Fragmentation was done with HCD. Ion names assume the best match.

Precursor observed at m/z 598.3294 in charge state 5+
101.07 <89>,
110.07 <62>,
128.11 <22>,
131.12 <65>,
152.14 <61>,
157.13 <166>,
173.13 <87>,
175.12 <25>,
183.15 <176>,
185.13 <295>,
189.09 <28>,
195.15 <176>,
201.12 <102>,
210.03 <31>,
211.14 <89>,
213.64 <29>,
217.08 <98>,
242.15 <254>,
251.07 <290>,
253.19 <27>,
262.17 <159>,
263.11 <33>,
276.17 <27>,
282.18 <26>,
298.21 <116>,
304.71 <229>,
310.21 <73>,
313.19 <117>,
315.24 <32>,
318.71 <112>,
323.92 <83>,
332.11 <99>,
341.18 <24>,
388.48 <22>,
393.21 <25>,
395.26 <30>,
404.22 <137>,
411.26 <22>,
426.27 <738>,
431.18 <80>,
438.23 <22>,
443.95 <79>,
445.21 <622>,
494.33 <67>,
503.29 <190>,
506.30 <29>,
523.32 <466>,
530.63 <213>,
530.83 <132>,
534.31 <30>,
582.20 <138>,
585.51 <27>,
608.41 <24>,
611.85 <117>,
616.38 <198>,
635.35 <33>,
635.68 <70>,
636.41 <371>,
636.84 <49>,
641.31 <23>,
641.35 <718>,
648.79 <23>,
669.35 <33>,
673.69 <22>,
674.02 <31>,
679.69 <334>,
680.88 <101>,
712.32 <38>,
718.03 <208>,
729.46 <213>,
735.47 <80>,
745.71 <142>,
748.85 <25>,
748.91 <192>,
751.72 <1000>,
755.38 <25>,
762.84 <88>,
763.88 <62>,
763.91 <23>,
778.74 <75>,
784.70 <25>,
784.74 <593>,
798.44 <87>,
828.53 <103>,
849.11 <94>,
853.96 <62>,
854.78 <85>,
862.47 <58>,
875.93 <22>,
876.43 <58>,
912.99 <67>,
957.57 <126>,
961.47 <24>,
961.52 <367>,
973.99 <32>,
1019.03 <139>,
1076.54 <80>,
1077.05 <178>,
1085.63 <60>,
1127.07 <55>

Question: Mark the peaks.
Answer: y_1 at 175.12 | y_2 at 276.17 | y_3 at 404.22 | y_4 at 503.29 | y_5 at 616.38 | y_6 at 729.46 | y_7 at 828.53 | y_8 at 957.57 | y_9 at 1085.63 | y_10(2+) at 611.85 | y_12(2+) at 748.91 | y_13(2+) at 798.44 | y_14(2+) at 862.47 | y_15(2+) at 912.99 | y_16(2+) at 961.52 | y_16(3+) at 641.35 | y_17(2+) at 1019.03 | y_17(3+) at 679.69 | y_18(2+) at 1076.54 | y_18(3+) at 718.03 | y_19(2+) at 1127.07 | y_19(3+) at 751.72 | y_20(3+) at 784.74 | y_22(3+) at 854.78 | b_2 at 185.13 | b_3 at 298.21 | b_4 at 426.27 | b_5 at 523.32 | b_6 at 636.41 | b_7 at 735.47 | y_9-18(2+) at 534.31 | y_14-17(2+) at 853.96 | b_5-17 at 506.30 | a_2 at 157.13 | a_6 at 608.41 | int(VT-28) at 173.13 | int(PL-28) at 183.15 | int(TD-28) at 189.09 | int(VT) at 201.12 | int(PL) at 211.14 | int(TD) at 217.08 | int(LQ) at 242.15 | int(PLV) at 310.21 | int(ALQ) at 313.19 | int(TDD) at 332.11 | int(PLVT) at 411.26 | int(VTDD) at 431.18 | int(PLVTDD) at 641.31 | Imm-Q at 101.07 | Imm-H at 110.07 | y_18(2+) isotope at 1077.05

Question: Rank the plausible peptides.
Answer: IALQPLVTDDPTQVHHHQEVILVQTR
Conf.: almost certain

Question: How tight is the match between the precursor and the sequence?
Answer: Calc. m/z 598.3270, error +3.9 ppm.

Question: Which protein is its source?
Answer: Transcriptional repressor protein YY1 (YY1, P25490), residues 84 to 109.

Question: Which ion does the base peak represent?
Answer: The ion y_19(3+) accounts for m/z 751.72: the last 19 residues (TDDPTQVHHHQEVILVQTR), charge 3+.